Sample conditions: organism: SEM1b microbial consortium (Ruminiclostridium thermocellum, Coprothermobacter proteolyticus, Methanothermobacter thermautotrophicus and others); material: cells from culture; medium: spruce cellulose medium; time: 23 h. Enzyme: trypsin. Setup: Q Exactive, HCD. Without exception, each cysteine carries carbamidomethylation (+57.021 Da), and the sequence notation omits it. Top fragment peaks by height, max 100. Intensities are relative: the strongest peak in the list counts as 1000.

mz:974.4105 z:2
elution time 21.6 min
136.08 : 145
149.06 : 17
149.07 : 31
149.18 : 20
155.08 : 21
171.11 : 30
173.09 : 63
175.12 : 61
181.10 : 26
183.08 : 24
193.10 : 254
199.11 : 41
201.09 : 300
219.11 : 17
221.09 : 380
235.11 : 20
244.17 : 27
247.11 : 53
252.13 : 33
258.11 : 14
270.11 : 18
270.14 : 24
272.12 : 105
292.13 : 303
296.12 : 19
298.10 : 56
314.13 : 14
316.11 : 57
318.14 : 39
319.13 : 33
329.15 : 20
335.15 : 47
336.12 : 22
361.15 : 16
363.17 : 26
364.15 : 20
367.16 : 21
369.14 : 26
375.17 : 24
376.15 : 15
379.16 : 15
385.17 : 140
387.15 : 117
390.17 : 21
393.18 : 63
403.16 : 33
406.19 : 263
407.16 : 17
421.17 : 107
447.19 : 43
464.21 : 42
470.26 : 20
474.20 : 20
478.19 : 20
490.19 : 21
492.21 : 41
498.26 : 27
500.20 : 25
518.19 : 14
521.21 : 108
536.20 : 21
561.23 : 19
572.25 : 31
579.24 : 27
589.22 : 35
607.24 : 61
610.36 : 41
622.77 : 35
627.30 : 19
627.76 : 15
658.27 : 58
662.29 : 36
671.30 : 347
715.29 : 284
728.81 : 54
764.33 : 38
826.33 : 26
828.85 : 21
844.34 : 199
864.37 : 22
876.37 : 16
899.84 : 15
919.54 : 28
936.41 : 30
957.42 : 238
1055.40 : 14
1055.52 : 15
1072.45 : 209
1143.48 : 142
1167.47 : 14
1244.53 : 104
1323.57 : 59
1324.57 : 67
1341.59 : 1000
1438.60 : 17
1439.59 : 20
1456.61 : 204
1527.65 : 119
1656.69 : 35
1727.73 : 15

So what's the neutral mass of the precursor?
Take the m/z, subtract 1.00728, multiply what remains by 2, and you get 1946.806 Da.

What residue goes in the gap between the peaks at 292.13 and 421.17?
Here the gap is 129.04, a match for glutamate (E) with its residue mass of 129.04.

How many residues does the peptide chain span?
Residues: 18.

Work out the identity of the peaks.
* 175.12 = y1
* 335.15 = y2
* 406.19 = y3
* 521.21 = y4
* 658.27 = y5
* 715.29 = y6
* 844.34 = y7
* 957.42 = y8
* 1072.45 = y9
* 1143.48 = y10
* 572.25 = y10²⁺
* 1244.53 = y11
* 622.77 = y11²⁺
* 1341.59 = y12
* 671.30 = y12²⁺
* 1456.61 = y13
* 728.81 = y13²⁺
* 1527.65 = y14
* 764.33 = y14²⁺
* 1656.69 = y15
* 828.85 = y15²⁺
* 1727.73 = y16
* 864.37 = y16²⁺
* 221.09 = b2
* 292.13 = b3
* 421.17 = b4
* 492.21 = b5
* 607.24 = b6
* 876.37 = b9
* 826.33 = y7-H2O
* 1323.57 = y12-H2O
* 1324.57 = y12-NH3
* 662.29 = y12-H2O²⁺
* 1438.60 = y13-H2O
* 1439.59 = y13-NH3
* 403.16 = b4-H2O
* 474.20 = b5-H2O
* 589.22 = b6-H2O
* 193.10 = a2
* 393.18 = a4
* 464.21 = a5
* 579.24 = a6
* 155.08 = int TA-H2O
* 171.11 = int PT-CO
* 173.09 = int TA
* 181.10 = int PT-H2O
* 183.08 = int AE-H2O
* 199.11 = int PT
* 201.09 = int AE
* 235.11 = int YA
* 252.13 = int PTA-H2O
* 270.14 = int PTA
* 272.12 = int AEA
* 296.12 = int DPT-H2O
* 298.10 = int EAD-H2O
* 314.13 = int DPT
* 316.11 = int EAD
* 364.15 = int YAE
* 385.17 = int ADPT
* 387.15 = int AEAD
* 498.26 = int PTADI
* 627.30 = int PTADIE
* 136.08 = immonium Y

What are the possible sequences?
GYAEADPTADIEGHDACR (0.99)

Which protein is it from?
Homoserine dehydrogenase (Cthe_1376, A3DF79, Acetivibrio thermocellus), residues 182 to 199.